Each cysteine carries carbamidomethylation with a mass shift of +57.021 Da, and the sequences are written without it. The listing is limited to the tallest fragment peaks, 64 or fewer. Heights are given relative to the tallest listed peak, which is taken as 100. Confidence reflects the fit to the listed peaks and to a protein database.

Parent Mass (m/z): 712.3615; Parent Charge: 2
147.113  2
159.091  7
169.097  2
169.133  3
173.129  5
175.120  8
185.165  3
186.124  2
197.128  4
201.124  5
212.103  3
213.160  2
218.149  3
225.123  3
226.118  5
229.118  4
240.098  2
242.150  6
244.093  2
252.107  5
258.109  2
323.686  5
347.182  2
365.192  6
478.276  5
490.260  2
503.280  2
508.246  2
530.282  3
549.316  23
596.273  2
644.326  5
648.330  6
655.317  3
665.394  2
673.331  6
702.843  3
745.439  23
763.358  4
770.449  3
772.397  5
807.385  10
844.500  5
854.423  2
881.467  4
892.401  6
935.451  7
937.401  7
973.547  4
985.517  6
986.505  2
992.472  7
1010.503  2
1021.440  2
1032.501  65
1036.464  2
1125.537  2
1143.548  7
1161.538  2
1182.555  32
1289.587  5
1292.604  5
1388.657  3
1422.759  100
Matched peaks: y10+ at 1182.555; y1+ at 175.120; b2+ at 242.150; y11-H2O+ at 1292.604; y7+ at 881.467; b2-NH3+ at 225.123; y9+ at 1125.537; y8+ at 1010.503; y5+ at 665.394
Possible sequences: {"LQGDETDTLLYR": "very likely, 90%"}
Calculated mass: 1422.6991 Da
Intensity explained: 13%
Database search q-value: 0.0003
Protein: HAM1-like N-terminal domain-containing protein (SMACR_08338, A0A8S8ZQS4)
Stretches of unproven order: L1-Q2, T6-D7, T8-Y11

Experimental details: organism=Sordaria macrospora. The study asks which proteins interact with the putative nucleoporin POM33 in Sordaria macrospora, and whether it anchors the STRIPAK complex. TagRFP-T pulldowns from a POM33-TagRFP-T complemented deletion strain were compared with a free TagRFP-T control strain, with three biological replicates in two independent experiments, followed by label-free quantification. Experimental condition: material: mycelium; medium: biomalt maize medium (BMM), liquid; time: 3 days growth; extract: anti-TagRFP-T pulldown, in-gel tryptic digest. Enzyme: trypsin. The mass spectrometer was Q Exactive HF. Peaks come from MaxQuant's processed lists, in which most multiply charged fragments are given as 1+.